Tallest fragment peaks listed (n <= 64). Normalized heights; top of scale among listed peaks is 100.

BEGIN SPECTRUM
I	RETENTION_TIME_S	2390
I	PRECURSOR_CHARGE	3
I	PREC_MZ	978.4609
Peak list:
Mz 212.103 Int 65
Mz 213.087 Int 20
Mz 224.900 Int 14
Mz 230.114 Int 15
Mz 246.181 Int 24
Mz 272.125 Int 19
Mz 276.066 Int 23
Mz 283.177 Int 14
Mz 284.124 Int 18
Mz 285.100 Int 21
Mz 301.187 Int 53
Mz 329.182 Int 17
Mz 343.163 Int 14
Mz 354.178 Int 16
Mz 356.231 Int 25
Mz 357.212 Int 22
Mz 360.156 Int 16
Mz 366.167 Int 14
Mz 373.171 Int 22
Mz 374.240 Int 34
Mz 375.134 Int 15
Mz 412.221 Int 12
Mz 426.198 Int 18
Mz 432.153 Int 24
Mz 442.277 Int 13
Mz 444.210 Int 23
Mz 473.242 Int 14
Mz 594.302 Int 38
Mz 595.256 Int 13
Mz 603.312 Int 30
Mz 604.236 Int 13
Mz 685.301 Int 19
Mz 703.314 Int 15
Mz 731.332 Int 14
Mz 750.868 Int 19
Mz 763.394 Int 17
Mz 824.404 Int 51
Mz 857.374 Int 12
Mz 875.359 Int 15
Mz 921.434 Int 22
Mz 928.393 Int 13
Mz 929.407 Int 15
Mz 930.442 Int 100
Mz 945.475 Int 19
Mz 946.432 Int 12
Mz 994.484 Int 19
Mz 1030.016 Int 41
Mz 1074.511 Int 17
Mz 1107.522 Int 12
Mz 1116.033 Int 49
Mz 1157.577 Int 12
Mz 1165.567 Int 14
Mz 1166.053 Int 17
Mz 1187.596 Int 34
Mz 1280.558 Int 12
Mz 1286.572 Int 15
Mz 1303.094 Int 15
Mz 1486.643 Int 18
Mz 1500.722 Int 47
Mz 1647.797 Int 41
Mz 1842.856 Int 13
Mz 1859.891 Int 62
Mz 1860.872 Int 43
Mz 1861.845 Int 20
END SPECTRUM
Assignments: b18++ at 930.44; b3-H2O at 212.10; y16 at 1859.89; a4 at 301.19; y14++ at 824.40; y20++ at 1116.03; y13 at 1500.72; y18++ at 1030.02; y14 at 1647.80; y10++ at 594.30; y3 at 374.24; y10 at 1187.60; y5 at 603.31; y3-H2O at 356.23; internal GVDC[Carbamidomethyl] at 432.15; y2 at 246.18; internal DC[Carbamidomethyl] at 276.07; b5 at 444.21; y3-NH3 at 357.21; internal TGVD at 373.17; b18-H2O++ at 921.43; internal PD at 213.09; internal GVD at 272.13; y13++ at 750.87; b7-H2O at 685.30; y17++ at 994.48; y8 at 945.48; b5-H2O at 426.20; y9 at 1074.51; b4 at 329.18; b22++ at 1166.05; internal PDF at 360.16; b7 at 703.31; b13 at 1286.57; b9 at 875.36; internal VDC[Carbamidomethyl] at 375.13; b3 at 230.11; y23++ at 1303.09; y21++ at 1165.57; y8++ at 473.24; internal DQV at 343.16; b6 at 604.24; b18-NH3 at 1842.86; b10-H2O at 928.39; y20-NH3++ at 1107.52; b24++ at 1280.56; internal DAKP at 412.22
Proposed sequence: ATGVDC[Carbamidomethyl]VGDAKPDFPTDLEARDNDQVK
Est. probability: 99%
PTMs: carbamidomethylation on C6
Formula: C122H193N35O47S
Monoisotopic mass: 2932.3509 Da
Error: +3.4 ppm
Explained intensity: 81%
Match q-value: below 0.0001
Source protein: ABC transporter substrate-binding protein (OGH68_23870, A0ABY6IDD0)

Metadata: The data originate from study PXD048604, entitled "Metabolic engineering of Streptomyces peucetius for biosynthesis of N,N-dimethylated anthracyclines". The sample comes from Streptomyces peucetius subsp. caesius. The industrial Streptomyces peucetius strain G001 was engineered with aclarubicin and rhodomycin pathway genes and a dnrS deletion to produce N,N-dimethylated anthracyclines. Label-free quantitative proteomics of the engineered strain MAG304, grown in E1 medium and harvested after 2, 3 or 4 days, was used to check whether the P450 DoxA is abundant enough. Digestion enzyme: trypsin. Setup: Q Exactive HF, HCD.